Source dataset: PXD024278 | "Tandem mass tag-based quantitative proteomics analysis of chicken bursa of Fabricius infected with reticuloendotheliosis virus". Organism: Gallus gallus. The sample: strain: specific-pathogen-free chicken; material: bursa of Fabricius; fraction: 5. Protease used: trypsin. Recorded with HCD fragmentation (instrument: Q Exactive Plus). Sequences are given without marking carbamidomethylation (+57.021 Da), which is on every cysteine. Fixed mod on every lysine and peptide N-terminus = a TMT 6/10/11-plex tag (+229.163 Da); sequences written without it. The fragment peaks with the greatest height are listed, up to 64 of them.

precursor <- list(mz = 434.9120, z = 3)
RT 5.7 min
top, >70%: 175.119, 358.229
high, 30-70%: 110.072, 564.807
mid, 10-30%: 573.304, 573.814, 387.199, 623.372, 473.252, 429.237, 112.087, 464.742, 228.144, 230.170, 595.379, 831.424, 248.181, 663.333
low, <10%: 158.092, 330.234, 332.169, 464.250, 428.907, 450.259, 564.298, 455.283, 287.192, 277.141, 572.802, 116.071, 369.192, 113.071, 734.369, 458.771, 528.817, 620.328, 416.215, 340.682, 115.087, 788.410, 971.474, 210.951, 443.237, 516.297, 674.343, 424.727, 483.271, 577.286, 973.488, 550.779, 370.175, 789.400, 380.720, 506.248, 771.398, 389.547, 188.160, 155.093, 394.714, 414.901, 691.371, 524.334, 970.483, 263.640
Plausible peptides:
1. GAPPAHRPDR (0.99)
Mass error: -1.1 ppm; Explained intensity: 71%; Order taken from the database: P4-A5, P8-D9
Annotation: 175.119 -> y1; 387.199 -> y3; 340.682 -> y5^2+; 424.727 -> y7^2+; 473.252 -> y8^2+; 287.192 -> b1; 358.229 -> b2; 455.283 -> b3; 623.372 -> b5; 380.720 -> b6^2+; 458.771 -> b7^2+; 564.807 -> b9^2+; 158.092 -> y1-17; 369.192 -> y3-18; 370.175 -> y3-17; 263.640 -> y4-17^2+; 663.333 -> y5-17; 332.169 -> y5-17^2+; 734.369 -> y6-17; 831.424 -> y7-17; 416.215 -> y7-17^2+; 464.250 -> y8-18^2+; 464.742 -> y8-17^2+; 450.259 -> b7-17^2+; 330.234 -> a2; 595.379 -> a5; 428.907 -> p-18^3+; 429.237 -> p-17^3+; 506.248 -> internal HRPD; 110.072 -> H immonium; 112.087 -> R-17 immonium; 230.170 -> intact tag